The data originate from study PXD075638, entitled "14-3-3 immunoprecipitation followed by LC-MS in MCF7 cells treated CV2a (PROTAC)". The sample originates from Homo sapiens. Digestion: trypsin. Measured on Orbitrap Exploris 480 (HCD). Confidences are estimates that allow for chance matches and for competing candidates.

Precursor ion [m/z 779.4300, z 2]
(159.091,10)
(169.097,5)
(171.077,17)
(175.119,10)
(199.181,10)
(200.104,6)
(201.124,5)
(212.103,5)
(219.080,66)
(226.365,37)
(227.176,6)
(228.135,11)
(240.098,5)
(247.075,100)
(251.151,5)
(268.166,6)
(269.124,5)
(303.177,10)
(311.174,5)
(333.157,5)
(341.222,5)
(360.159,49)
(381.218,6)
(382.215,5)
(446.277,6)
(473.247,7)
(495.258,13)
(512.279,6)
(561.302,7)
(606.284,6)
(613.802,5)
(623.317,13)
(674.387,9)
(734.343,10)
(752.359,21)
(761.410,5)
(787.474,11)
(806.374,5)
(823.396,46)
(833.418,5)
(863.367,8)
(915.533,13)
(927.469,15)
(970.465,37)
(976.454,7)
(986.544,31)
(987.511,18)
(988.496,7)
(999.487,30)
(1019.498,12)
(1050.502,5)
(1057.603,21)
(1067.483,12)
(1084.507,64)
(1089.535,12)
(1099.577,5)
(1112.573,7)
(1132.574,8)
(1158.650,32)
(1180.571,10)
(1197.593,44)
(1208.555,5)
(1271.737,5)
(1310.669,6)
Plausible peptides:
1. GAASLTAAQLLDTLGR (0.99)
Mods: none
Formula: C66H116N20O23
Calculated monoisotopic mass: 1556.8522 Da
Error: -4.3 ppm
Matched intensity: 13%
Bond coverage: 10 of 15
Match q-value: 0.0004
Source protein: Protein FAM83H (FAM83H, Q6ZRV2)
Species: Homo sapiens
Observed mass: 1556.845 Da
Peptide ends: one end was not made by the enzyme
Residues whose order the peaks leave open: G1-A3, T13-G15
Assigned peaks: 175.119: y1 | 200.104: b3 | 269.124: b4-H2O | 382.215: b5-H2O | 446.277: y4 | 561.302: y5 | 674.387: y6 | 787.474: y7 | 915.533: y8 | 1057.603: y10 | 1158.650: y11 | 1271.737: y12